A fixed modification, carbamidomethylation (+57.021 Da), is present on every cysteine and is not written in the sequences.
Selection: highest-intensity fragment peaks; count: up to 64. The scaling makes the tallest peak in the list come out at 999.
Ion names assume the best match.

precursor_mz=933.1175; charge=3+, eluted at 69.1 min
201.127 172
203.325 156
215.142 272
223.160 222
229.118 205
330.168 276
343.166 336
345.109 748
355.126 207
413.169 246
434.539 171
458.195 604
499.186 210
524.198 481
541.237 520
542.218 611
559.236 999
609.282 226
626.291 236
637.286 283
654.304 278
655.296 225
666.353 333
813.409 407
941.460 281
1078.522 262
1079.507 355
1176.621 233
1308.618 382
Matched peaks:
| m/z | ion |
|---|---|
| 666.353 | y5 |
| 813.409 | y6 |
| 941.460 | y7 |
| 1078.522 | y8 |
| 1308.618 | y10 |
Proposed sequence: GSEGADLISM[+15.9949]KGDVITEHQFYEQVK
Estimated probability: 0.60

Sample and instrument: The study covers Streptococcus pneumoniae TIGR4 and Streptococcus pneumoniae D39. Experimental condition: strain: TIGR4; genotype: wild type; material: cell lysate; extract: size-exclusion fractions 4-5, >10 kDa, SDS-PAGE band. Protease used: trypsin. Instrument: Q Exactive HF.